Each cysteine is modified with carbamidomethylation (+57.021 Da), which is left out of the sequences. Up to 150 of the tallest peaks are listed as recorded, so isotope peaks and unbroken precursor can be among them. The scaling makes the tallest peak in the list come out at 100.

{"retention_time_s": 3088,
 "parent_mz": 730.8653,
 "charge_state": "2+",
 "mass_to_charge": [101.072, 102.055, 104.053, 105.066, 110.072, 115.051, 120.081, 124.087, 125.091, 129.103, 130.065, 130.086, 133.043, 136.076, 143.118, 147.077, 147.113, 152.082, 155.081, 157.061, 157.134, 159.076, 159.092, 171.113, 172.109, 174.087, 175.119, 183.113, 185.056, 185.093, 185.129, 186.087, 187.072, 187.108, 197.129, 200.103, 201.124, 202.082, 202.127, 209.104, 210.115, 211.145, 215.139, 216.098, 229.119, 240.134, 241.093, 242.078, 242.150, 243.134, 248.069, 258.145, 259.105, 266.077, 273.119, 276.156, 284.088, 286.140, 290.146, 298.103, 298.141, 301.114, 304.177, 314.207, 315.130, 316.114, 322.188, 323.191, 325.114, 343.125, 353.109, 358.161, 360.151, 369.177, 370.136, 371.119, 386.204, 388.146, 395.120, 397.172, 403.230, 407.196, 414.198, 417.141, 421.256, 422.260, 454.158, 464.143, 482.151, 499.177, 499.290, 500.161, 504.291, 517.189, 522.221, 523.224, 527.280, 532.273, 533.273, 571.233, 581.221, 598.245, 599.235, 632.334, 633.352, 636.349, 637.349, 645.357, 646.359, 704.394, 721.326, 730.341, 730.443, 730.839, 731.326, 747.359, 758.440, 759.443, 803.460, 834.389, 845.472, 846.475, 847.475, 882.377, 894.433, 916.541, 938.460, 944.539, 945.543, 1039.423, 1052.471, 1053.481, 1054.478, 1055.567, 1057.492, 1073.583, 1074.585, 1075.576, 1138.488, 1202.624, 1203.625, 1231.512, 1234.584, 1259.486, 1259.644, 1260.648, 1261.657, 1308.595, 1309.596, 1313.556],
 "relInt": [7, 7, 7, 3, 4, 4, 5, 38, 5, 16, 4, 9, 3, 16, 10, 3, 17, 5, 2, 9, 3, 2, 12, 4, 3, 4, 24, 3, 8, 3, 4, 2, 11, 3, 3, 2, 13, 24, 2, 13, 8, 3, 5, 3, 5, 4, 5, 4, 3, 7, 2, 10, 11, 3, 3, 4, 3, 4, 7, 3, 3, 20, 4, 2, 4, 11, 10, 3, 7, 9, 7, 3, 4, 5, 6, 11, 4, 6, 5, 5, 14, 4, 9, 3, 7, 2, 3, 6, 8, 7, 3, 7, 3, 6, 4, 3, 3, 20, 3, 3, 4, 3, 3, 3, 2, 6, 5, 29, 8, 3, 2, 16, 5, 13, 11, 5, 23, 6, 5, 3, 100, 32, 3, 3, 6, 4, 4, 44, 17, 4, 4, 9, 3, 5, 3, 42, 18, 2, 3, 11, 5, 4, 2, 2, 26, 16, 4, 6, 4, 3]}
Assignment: SNGEEVSLLEIDR
Confidence: very high
Competing matches: none
Chemical formula: C60H101N17O25; Calculated monoisotopic mass: 1459.7155 Da; Protein match: Uncharacterized protein LOC116308215 (LOC116308215, A0A6P8J463); Protein positions: 211-223
Explained peaks: 102.055 immonium E, 159.076 int GE-CO, 174.087 a2, 175.119 y1, 183.113 int SL-H2O, 185.056 b2-NH3, 187.072 int GE, 187.108 int VS, 201.124 int SL, 202.082 b2, 202.127 int SL isotope, 215.139 int LE-CO, 229.119 int EV, 241.093 b3-H2O, 242.078 b3-NH3, 243.134 int LE, 259.105 b3, 273.119 y2-NH3, 290.146 y2, 298.103 int GEE-H2O, 301.114 int NGE, 314.207 int SLL, 316.114 int GEE, 358.161 int EEV, 360.151 a4, 370.136 b4-H2O, 371.119 b4-NH3, 386.204 y3-NH3, 388.146 b4, 403.230 y3, 499.177 b5-H2O, 500.161 b5-NH3, 517.189 b5, 532.273 y4, 533.273 y4 isotope, 598.245 b6-H2O, 599.235 b6-NH3, 645.357 y5, 646.359 y5 isotope, 758.440 y6, 759.443 y6 isotope, 845.472 y7, 846.475 y7 isotope, 847.475 y7 2nd isotope, 944.539 y8, 945.543 y8 isotope, 1055.567 y9-H2O, 1073.583 y9, 1074.585 y9 isotope, 1202.624 y10, 1203.625 y10 isotope, 1259.644 y11, 1260.648 y11 isotope, 1261.657 y11 2nd isotope

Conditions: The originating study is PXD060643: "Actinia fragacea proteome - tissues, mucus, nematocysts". The sample was sourced from Actinia fragacea. The sample: extract: SDT buffer protein extract, trypsin digest. Protein cleavage by trypsin. Which instrument and fragmentation? Q Exactive HF and HCD.